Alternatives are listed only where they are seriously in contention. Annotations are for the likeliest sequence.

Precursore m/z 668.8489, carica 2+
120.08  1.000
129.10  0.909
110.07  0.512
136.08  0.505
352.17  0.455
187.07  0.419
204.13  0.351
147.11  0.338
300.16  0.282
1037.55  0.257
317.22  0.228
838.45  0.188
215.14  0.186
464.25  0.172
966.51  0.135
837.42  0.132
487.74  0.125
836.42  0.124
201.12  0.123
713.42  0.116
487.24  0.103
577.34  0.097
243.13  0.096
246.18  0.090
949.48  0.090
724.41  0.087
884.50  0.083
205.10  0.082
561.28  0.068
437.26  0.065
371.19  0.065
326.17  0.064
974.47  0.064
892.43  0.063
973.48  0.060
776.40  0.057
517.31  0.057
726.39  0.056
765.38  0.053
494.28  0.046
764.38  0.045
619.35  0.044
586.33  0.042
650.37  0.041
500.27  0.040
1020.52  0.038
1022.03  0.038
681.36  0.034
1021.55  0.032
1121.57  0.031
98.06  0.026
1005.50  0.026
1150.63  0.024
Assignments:
120.08,immonium F
129.10,y1-H2O
187.07,b2
147.11,y1
300.16,b3
1037.55,y9
838.45,y7
464.25,y4
966.51,y8
577.34,y5
246.18,y2
949.48,y8-NH3
724.41,y6
371.19,b4
1020.52,y9-NH3
1150.63,y10
Proposed sequence: GEIAQNFLSMVK
ID confidence: 99%
Formula: C59H97N15O18S
Calculated monoisotopic mass: 1335.6857 Da
Error: -1.8 ppm
Bonds covered: 9 of 11
Protein: URB2 ribosome biogenesis 2 homolog (S. cerevisiae) (Urb2, E9Q7L1)
Residues: 869-880
Organism: Mus musculus
Precursor neutral mass: 1335.683 Da

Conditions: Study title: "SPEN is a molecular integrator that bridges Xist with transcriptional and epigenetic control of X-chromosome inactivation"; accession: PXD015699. The sample comes from Mus musculus. Recorded for this sample: material: nuclear extract; extract: GFP-trap immunoprecipitate. Proteins were subjected to digestion with trypsin. Instrument: Q Exactive HF-X, HCD.